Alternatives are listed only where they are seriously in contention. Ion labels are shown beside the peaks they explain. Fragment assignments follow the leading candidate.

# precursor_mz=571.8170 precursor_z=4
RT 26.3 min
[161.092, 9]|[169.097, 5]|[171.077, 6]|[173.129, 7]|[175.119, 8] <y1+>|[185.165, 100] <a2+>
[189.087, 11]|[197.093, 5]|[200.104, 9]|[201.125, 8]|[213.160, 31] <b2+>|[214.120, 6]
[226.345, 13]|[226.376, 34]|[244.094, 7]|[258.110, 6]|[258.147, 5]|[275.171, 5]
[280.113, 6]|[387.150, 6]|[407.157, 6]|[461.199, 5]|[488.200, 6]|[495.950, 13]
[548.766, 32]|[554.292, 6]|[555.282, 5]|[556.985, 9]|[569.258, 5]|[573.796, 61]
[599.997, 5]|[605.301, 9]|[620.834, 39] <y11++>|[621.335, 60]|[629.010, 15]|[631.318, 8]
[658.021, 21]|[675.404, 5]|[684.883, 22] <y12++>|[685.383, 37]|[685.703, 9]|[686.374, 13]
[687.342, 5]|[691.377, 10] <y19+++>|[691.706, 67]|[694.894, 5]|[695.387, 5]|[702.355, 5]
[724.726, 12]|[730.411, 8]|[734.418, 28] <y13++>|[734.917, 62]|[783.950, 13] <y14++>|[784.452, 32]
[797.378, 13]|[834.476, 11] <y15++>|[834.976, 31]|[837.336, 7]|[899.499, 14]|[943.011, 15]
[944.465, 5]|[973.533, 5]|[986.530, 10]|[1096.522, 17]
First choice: IVTSSETVVKPMTRPQAVNAR
P(correct): 90%
Error: +0.9 ppm
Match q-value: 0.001
Taxon: Homo sapiens
Observed mass: 2283.239 Da
Residues the ladder does not order: I1-V2, T3-E6, P11-A20

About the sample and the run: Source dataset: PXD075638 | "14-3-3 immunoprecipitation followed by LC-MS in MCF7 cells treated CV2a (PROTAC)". This sample is of Homo sapiens origin. Pan-14-3-3 antibody immunoprecipitation from 1 mg lysate on protein A/G magnetic beads, on-bead trypsin digestion, C18 desalting; nanoLC C18 50 cm, 68 min gradient, Orbitrap Exploris 480, DDA HCD positive mode. The sample: strain: MCF7; material: cells; extract: pan-14-3-3 immunoprecipitation. Proteins were subjected to digestion with trypsin. Instrument used: Orbitrap Exploris 480. Fragmentation used: HCD.